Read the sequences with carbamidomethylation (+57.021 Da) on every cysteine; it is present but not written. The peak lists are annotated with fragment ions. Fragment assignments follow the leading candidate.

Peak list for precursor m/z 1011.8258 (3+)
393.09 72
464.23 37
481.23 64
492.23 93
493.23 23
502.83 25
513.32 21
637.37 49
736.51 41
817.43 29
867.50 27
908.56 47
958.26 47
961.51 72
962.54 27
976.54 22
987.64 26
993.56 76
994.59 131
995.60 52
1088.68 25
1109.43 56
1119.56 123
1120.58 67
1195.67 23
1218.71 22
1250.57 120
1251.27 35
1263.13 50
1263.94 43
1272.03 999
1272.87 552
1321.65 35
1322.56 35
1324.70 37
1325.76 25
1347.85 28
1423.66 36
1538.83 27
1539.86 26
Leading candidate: no peptide assigned
Observed mass: 3032.456 Da

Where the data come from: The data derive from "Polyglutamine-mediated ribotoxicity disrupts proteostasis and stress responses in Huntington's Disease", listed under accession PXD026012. Organisms in this study: Homo sapiens and Mus musculus. Experimental condition: method: CID, ion trap MS/MS peak list (MaxQuant). Enzymatic digestion was performed using trypsin. Expect fragment mass errors of up to 0.5 m/z.